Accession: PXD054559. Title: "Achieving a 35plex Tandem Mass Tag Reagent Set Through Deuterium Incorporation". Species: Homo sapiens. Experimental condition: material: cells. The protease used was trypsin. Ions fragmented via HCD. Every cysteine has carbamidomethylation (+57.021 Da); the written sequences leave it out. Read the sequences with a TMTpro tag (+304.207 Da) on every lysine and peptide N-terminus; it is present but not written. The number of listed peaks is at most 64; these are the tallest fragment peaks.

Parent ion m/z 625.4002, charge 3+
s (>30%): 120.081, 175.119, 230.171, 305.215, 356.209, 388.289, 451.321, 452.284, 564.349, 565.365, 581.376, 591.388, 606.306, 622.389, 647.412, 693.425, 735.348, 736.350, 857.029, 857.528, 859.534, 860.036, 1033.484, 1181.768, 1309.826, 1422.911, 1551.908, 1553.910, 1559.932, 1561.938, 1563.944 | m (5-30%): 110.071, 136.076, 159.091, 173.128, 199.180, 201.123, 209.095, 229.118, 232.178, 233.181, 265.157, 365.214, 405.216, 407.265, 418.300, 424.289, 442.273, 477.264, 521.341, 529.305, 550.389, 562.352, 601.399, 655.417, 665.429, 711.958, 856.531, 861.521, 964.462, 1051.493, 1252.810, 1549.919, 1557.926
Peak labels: [(175.119, "y1"), (581.376, "y5"), (1181.768, "y8"), (591.388, "y8(2+)"), (1252.810, "y9"), (1309.826, "y10"), (655.417, "y10(2+)"), (1422.911, "y11"), (711.958, "y11(2+)"), (452.284, "b1"), (565.365, "b2"), (622.389, "b3"), (693.425, "b4"), (861.521, "b6"), (647.412, "b7(2+)"), (564.349, "y5-NH3"), (424.289, "a1"), (665.429, "a4"), (407.265, "internal-PPLV"), (601.399, "internal-PAK"), (120.081, "Imm-F"), (305.215, "tag ion")]
Match: FLGAPAKPPLVR (prob. 0.99)
Molecular formula: C77[13C]14H150N18[15N]4O19
Share of listed intensity explained: 40%
Cleavages seen: 7 of 11
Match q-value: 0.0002
Protein's organism: Homo sapiens
Order not shown by the fragments: P5-A6, P8-V11